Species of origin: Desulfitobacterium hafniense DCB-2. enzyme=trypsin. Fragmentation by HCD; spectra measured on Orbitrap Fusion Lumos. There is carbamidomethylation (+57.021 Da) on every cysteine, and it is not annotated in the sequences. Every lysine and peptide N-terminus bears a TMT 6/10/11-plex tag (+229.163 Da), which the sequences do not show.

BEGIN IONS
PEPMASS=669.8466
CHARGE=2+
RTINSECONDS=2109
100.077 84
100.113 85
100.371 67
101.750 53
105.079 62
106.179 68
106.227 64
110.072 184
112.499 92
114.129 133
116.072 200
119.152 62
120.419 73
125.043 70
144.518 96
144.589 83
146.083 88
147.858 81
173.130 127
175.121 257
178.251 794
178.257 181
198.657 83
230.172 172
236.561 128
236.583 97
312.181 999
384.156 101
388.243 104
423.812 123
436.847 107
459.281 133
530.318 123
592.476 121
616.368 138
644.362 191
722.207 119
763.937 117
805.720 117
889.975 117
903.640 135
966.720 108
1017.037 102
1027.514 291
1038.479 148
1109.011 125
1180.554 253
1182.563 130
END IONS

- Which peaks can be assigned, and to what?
  312.181 -> y2, 1027.514 -> b9, 175.121 -> y1, 644.362 -> b5, 110.072 -> imm(H), 230.172 -> cleaved tag, 1038.479 -> y10, 616.368 -> a5, 459.281 -> b3, 530.318 -> b4, 388.243 -> b2, 384.156 -> int(PGND)

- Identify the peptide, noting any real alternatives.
  ASAANPGNDHR
Chance of being right: 0.99
Also possible: -